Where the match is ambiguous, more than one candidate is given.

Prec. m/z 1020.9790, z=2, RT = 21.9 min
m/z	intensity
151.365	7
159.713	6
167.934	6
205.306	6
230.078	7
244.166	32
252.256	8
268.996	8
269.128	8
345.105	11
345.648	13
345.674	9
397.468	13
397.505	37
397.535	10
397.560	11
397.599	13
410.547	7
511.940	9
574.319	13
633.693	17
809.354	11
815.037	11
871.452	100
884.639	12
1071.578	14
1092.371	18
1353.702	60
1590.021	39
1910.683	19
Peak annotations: 244.166 y2 +PK; 574.319 y5 +QTT; 871.452 y8 +PAE; 1353.702 y13; 230.078 b2 +DN; 345.105 b3 +D
Interpretation: DNDTNQPDAAKPAEQTTPK
ID confidence: 0.90
PTMs: none | Formula: C83H133N25O35 | Monoisotopic mass: 2039.9396 Da | Explained intensity: 42% | Bonds covered: 6 of 18 | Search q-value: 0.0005 | From protein: Protein-export membrane protein SecG (secG, A0A0B7GQC7) | Position in protein: 101-119 | Precursor neutral mass: 2039.943 Da | Order not shown by the fragments: D1-N2, T4-Q6, P7-K11, P12-E14, Q15-T17, P18-K19

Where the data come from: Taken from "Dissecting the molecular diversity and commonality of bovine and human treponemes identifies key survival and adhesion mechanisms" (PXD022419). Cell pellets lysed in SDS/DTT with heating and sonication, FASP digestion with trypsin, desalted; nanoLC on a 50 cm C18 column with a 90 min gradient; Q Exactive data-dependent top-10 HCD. Experimental condition: organism: Treponema phagedenis; material: cell pellet. Peptides were produced with trypsin as the protease. Instrument for these spectra: Q Exactive.